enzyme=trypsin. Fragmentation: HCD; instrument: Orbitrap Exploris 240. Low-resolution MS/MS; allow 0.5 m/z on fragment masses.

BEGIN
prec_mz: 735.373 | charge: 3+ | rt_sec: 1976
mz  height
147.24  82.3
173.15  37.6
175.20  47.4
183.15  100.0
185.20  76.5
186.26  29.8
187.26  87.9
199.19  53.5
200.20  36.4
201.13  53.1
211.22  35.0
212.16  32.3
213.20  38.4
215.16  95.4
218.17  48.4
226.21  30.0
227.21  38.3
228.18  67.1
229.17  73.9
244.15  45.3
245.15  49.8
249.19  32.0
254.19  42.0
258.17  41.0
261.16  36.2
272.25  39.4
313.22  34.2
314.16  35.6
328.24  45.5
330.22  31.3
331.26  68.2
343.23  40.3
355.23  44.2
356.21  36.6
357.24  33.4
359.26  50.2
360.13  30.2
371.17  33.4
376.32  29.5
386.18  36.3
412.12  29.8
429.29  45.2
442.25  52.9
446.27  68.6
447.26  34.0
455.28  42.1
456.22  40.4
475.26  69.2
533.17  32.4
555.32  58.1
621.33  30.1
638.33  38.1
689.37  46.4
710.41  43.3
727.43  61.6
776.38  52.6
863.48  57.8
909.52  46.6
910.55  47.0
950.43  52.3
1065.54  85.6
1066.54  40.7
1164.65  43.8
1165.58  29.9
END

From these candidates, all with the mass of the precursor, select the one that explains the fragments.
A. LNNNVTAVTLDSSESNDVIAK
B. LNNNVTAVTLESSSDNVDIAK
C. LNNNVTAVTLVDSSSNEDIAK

Option C, LNNNVTAVTLVDSSSNEDIAK.

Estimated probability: 0.99
Peak identities: y1 = 147.24, y2 = 218.17, y3 = 331.26, y4 = 446.27, y6 = 689.37, y7 = 776.38, y8 = 863.48, y9 = 950.43, y10 = 1065.54, y10²⁺ = 533.17, y11 = 1164.65, b2 = 228.18, b5 = 555.32, b7 = 727.43, y3-H2O = 313.22, a3 = 314.16, y10 13C = 1066.54, y11 13C = 1165.58